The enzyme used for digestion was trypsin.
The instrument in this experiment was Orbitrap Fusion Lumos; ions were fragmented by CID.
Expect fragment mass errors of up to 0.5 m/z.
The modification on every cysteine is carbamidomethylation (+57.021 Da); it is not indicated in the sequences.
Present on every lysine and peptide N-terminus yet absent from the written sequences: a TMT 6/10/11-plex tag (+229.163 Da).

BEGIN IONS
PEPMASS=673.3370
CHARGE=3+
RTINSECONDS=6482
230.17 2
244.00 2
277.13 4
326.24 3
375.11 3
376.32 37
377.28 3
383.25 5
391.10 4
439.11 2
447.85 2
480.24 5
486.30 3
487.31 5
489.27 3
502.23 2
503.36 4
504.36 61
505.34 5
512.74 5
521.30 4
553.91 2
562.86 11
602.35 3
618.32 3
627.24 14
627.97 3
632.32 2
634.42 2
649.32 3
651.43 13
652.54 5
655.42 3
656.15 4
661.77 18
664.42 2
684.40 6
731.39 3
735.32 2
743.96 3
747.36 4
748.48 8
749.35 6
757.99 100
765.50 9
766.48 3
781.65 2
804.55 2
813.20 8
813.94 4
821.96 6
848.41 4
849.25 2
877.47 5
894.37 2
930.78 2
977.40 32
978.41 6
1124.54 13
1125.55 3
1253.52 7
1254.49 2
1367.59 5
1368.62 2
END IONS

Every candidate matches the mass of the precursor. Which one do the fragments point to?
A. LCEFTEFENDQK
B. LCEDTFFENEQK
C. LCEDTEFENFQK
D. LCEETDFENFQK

It's C: LCEDTEFENFQK.

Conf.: 99%
Peak identities: 326.24 (y3++), 376.32 (y1+), 377.28 (y1+ iso1), 383.25 (y4++), 447.85 (y5++), 480.24 (b6-H2O++), 487.31 (y2-NH3+), 489.27 (b6++), 503.36 (b2+), 504.36 (y2+), 505.34 (y2+ iso1), 521.30 (y6++), 562.86 (b7++), 618.32 (b8-H2O++), 627.24 (b8++ or y8-H2O++), 632.32 (b3+), 651.43 (y3+), 652.54 (y3+ iso1), 684.40 (b9++), 747.36 (b4+), 748.48 (y4-NH3+), 757.99 (b10++), 765.50 (y4+), 766.48 (y4+ iso1), 813.20 (b11-H2O++), 821.96 (b11++), 848.41 (b5+), 849.25 (b5+ iso1), 877.47 (y5-NH3+), 977.40 (b6+), 978.41 (b6+ iso1), 1124.54 (b7+), 1125.55 (b7+ iso1), 1253.52 (b8+), 1254.49 (b8+ iso1), 1367.59 (b9+), 1368.62 (b9+ iso1)